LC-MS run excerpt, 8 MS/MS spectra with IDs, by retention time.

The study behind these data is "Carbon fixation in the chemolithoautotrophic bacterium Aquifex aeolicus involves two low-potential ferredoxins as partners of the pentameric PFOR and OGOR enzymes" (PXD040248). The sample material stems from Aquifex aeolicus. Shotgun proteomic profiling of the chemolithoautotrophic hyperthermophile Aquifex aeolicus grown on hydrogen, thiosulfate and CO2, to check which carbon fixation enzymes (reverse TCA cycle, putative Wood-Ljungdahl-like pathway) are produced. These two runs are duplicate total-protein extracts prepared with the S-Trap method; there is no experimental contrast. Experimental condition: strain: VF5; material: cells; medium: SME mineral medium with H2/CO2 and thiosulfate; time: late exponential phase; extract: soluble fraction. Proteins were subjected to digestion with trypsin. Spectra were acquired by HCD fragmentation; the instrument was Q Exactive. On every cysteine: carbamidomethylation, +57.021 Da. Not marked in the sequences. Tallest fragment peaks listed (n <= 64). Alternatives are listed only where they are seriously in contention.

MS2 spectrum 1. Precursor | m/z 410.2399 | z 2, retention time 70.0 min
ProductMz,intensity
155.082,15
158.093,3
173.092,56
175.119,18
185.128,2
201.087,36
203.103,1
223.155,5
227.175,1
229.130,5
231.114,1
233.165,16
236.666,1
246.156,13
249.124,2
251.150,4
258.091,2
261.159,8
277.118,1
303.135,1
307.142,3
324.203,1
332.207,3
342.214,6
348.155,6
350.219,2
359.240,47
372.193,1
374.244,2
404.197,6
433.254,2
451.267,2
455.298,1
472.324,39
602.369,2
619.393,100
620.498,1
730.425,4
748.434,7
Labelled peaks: y1 = 175.119; y2 = 246.156; y3 = 359.240; y4 = 472.324; y4 2+ = 236.666; y5 = 619.393; y6 = 748.434; b2 = 201.087; b3 = 348.155; y1-NH3 = 158.093; y2-NH3 = 229.130; y3-NH3 = 342.214; y4-NH3 = 455.298; y5-NH3 = 602.369; y6-H2O = 730.425; a2 = 173.092; internal-LA = 185.128; internal-IL = 227.175; internal-FI-CO = 233.165; internal-EF-CO = 249.124; internal-FI = 261.159; internal-EF = 277.118; internal-FIL = 374.244
Ranked matches:
1. AEFILAR (high, 99%)
Calculated monoisotopic mass: 818.4650 Da; Mass error: +0.3 ppm; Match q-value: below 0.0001

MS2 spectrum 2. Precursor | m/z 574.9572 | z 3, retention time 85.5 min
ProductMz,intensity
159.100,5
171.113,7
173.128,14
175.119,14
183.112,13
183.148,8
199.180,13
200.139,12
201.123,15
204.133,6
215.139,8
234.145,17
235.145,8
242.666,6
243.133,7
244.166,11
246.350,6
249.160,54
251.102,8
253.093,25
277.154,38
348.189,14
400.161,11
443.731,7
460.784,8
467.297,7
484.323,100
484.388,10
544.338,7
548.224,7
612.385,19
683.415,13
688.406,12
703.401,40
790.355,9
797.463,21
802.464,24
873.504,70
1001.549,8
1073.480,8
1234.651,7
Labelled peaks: y1 = 175.119; y4 = 484.323; y4 2+ = 242.666; y5 = 612.385; y6 = 683.415; y7 = 797.463; y9 = 1001.549; b2 = 251.102; y4-NH3 = 467.297
Ranked matches:
1. YSTAGNAGGFNAQPLVR (fairly high, 90%)
Calculated monoisotopic mass: 1721.8485 Da; Mass error: +0.7 ppm; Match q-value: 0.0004

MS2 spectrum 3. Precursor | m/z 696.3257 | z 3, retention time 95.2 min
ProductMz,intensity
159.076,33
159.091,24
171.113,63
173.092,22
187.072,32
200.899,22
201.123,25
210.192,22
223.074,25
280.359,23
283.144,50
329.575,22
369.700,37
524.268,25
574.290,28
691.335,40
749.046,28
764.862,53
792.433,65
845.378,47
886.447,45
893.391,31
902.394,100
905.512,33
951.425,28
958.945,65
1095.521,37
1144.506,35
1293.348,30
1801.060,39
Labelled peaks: y4 = 524.268; y7 = 886.447; y12 2+ = 691.335; y13 2+ = 764.862; y15 2+ = 902.394; y16 2+ = 958.945; b2 = 171.113; y15-H2O 2+ = 893.391
Ranked matches:
1. GIIDCFATDHAPHQTFEK (fairly high, 90%)
Calculated monoisotopic mass: 2085.9578 Da; Mass error: -1.2 ppm; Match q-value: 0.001

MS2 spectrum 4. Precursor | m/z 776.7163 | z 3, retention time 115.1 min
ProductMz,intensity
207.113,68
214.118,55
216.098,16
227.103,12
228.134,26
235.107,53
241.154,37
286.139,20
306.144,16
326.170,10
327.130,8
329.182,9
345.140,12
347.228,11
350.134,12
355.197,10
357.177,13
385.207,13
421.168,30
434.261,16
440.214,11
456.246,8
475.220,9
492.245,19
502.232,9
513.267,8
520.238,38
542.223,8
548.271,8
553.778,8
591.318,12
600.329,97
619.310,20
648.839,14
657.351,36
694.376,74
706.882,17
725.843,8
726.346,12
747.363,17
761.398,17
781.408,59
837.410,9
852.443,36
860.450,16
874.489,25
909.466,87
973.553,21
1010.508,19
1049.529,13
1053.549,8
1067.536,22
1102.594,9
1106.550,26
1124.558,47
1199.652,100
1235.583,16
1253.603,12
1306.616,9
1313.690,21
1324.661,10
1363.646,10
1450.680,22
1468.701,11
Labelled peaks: y3 = 347.228; y4 = 434.261; y6 = 694.376; y7 = 781.408; y8 = 852.443; y9 = 909.466; y10 = 1010.508; y11 = 1067.536; y12 = 1124.558; y13 = 1253.603; y16 = 1468.701; b2 = 235.107; b3 = 306.144; b4 = 421.168; b5 = 520.238; b6 = 619.310; b7 = 747.363; b8 = 860.450; y11-H2O = 1049.529; y12-H2O = 1106.550; y12-H2O 2+ = 553.778; y13-H2O = 1235.583; y14-H2O = 1306.616; y15-H2O = 1363.646; y16-H2O = 1450.680; y16-H2O 2+ = 725.843; b5-H2O = 502.232; a2 = 207.113; a5 = 492.245; internal-SGA = 216.098; internal-VQ = 228.134; internal-ADV = 286.139; internal-QIS = 329.182; internal-SGAE = 345.140; internal-YAD = 350.134; internal-ADVV = 385.207; internal-PYSSI = 548.271; y16-H2O 2+ 13C = 726.346
Ranked matches:
1. AYADVVQISGAEGGTGASPYSSIK (high, 99%)
Calculated monoisotopic mass: 2327.1281 Da; Mass error: -0.5 ppm; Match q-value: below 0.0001

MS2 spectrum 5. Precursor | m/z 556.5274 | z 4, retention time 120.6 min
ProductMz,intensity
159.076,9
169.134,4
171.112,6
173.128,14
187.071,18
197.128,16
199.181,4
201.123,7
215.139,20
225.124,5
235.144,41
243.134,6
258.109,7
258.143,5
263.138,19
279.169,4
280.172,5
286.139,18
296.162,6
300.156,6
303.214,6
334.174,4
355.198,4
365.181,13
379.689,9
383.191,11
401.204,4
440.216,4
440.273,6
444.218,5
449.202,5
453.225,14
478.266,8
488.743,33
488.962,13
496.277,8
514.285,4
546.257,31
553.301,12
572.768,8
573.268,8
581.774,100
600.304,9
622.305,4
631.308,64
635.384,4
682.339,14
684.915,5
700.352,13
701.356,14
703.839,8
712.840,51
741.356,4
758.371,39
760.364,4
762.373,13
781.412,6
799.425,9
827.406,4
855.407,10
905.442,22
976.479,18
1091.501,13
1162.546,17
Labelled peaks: y2 = 303.214; y3 = 440.273; y4 = 600.304; y5 = 701.356; y6 = 758.371; y6 2+ = 379.689; y7 = 905.442; y7 2+ = 453.225; y8 = 976.479; y8 2+ = 488.743; y9 = 1091.501; y9 2+ = 546.257; y10 = 1162.546; y10 2+ = 581.774; y11 2+ = 631.308; y12 2+ = 712.840; y13 2+ = 762.373; y15 2+ = 855.407; b2 = 243.134; b4 = 401.204; b5 = 514.285; b7 = 700.352; b8 = 799.425; y7-H2O 2+ = 444.218; y10-H2O 2+ = 572.768; y10-NH3 2+ = 573.268; y11-H2O 2+ = 622.305; y12-H2O 2+ = 703.839; b2-H2O = 225.124; b3-H2O = 296.162; b4-H2O = 383.191; b5-H2O = 496.277; b6-H2O = 553.301; b7-H2O = 682.339; b8-H2O = 781.412; a2 = 215.139; internal-AS = 159.076; internal-LG = 171.112; internal-SL-CO = 173.128; internal-GE = 187.071; internal-SL = 201.123; internal-VY-CO = 235.144; internal-ADA = 258.109; internal-SLG = 258.143; internal-VY = 263.138; internal-GEV = 286.139; internal-LGE = 300.156; internal-YVA = 334.174; internal-GEVY = 449.202
Ranked matches:
1. ELASLGEVYVADAFGTCHRK (high, 99%)
Calculated monoisotopic mass: 2222.0790 Da; Mass error: +0.7 ppm; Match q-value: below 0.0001

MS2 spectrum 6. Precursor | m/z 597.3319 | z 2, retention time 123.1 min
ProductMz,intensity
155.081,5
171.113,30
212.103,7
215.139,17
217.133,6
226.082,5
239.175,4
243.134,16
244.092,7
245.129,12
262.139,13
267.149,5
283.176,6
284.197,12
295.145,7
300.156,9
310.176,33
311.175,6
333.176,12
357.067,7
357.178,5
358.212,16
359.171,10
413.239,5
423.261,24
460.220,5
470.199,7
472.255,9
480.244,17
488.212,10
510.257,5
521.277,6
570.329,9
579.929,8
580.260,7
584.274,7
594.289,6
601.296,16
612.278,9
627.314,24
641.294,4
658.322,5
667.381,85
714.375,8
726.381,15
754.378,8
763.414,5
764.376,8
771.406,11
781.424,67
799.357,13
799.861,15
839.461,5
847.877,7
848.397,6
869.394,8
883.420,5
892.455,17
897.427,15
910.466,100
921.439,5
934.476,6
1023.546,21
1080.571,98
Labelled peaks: y2 = 310.176; y3 = 423.261; y4 = 570.329; y5 = 667.381; y6 = 781.424; y7 = 910.466; y8 = 1023.546; y9 = 1080.571; b2 = 171.113; b3 = 284.197; b4 = 413.239; b7 = 771.406; y7-H2O = 892.455; b5-NH3 = 510.257; b7-NH3 = 754.378; internal-NP = 212.103; internal-IE-CO = 215.139; internal-PF-CO = 217.133; internal-EN-H2O = 226.082; internal-IE = 243.134; internal-EN = 244.092; internal-PF = 245.129; internal-GIE = 300.156; internal-IEN = 357.178; internal-PFL = 358.212; internal-NPF = 359.171; internal-NPFL = 472.255; internal-ENPF = 488.212; internal-PFLY = 521.277
Ranked matches:
1. LGIENPFLYK (high, 99%)
Calculated monoisotopic mass: 1192.6492 Da; Mass error: +0.0 ppm; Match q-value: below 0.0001

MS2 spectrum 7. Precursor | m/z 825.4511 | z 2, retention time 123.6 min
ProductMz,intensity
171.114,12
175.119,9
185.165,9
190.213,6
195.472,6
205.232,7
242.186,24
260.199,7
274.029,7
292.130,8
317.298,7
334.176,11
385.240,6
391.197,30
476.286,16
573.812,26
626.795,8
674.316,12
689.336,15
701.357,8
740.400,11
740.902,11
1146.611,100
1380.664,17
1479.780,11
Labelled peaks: y2 = 260.199; y9 = 1146.611; y9 2+ = 573.812; y12 = 1479.780; y12 2+ = 740.400; b2 = 171.114; b3 = 334.176; b4 = 391.197; y2-H2O = 242.186; y12 2+ 13C = 740.902
Ranked matches:
1. AVYGLPEVFREEIK (fairly high, 90%)
Calculated monoisotopic mass: 1648.8825 Da; Mass error: +3.1 ppm; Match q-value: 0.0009

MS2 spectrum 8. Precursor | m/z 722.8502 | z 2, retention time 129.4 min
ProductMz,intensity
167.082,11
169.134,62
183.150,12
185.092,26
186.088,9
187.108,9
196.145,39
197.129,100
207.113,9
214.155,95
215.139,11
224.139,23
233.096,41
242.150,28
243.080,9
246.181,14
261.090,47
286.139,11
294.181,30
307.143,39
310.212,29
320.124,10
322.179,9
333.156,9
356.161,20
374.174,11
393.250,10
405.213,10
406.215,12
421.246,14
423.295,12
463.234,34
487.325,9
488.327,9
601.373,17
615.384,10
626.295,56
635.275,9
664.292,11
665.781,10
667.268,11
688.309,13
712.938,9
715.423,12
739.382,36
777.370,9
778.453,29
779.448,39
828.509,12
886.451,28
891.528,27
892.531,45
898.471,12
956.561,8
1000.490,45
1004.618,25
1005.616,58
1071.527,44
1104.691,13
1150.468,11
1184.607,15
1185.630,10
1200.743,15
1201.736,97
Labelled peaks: y2 = 307.143; y3 = 406.215; y4 = 463.234; y5 = 626.295; y6 = 739.382; y7 = 886.451; y8 = 1000.490; y9 = 1071.527; y10 = 1184.607; b2 = 261.090; b3 = 374.174; b2-H2O = 243.080; b3-H2O = 356.161; b6-H2O = 688.309; a2 = 233.096; internal-ANF = 333.156
Ranked matches:
1. EMLANFIYGVCK (high, 99%)
Calculated monoisotopic mass: 1443.6890 Da; Mass error: -2.2 ppm; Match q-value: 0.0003
Probable co-eluting peptide: QLPVILYQIQVK [z=2] - b2 = 242.150; y2 = 246.181; y4 = 487.325; y5 = 615.384; y7 = 891.528; y8 = 1004.618